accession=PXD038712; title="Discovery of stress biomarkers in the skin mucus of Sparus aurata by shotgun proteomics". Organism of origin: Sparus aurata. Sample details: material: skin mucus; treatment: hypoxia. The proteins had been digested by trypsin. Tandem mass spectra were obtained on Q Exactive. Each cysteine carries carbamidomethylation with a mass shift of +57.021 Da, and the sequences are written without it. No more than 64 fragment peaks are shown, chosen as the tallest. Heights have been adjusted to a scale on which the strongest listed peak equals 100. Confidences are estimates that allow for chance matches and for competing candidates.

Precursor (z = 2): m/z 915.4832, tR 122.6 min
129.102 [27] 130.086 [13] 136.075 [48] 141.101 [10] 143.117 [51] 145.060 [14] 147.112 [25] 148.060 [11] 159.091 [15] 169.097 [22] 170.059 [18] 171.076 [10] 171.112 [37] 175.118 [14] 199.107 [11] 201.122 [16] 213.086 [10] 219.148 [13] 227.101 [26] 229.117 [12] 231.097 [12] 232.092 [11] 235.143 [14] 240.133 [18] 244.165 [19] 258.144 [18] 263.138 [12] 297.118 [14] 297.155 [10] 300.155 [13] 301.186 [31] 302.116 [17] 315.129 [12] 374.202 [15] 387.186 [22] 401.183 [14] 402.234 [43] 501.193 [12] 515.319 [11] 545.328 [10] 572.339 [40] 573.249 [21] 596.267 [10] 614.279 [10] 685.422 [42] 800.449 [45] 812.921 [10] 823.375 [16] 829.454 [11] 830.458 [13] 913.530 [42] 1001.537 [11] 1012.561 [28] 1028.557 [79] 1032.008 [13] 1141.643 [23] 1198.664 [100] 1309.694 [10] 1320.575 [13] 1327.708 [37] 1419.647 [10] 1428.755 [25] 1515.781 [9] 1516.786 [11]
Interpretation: GISGSTEGLDLDLGLTGPK
Confidence in the match: 90%
Mods: none
Molecular formula: C78H132N20O30
Calculated mass: 1828.9418 Da
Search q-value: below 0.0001
Taxon: Sparus aurata
Observed mass: 1828.952 Da
Fragment assignments: [(129.102, "y1-H2O"), (130.086, "y1-NH3"), (143.117, "a2"), (145.060, "SG internal"), (147.112, "y1"), (171.112, "b2"), (201.122, "IS internal"), (213.086, "TE-H2O internal"), (229.117, "LD internal"), (231.097, "TE internal"), (232.092, "SGS internal"), (240.133, "b3-H2O"), (244.165, "y2"), (258.144, "b3"), (297.155, "b4-H2O"), (300.155, "EGL internal"), (301.186, "y3"), (402.234, "y4"), (515.319, "y5"), (572.339, "y6"), (614.279, "b7-H2O"), (685.422, "y7"), (800.449, "y8"), (913.530, "y9"), (1028.557, "y10"), (1141.643, "y11"), (1198.664, "y12"), (1309.694, "y13-H2O"), (1327.708, "y13"), (1428.755, "y14"), (1515.781, "y15"), (1516.786, "y15 isotope")]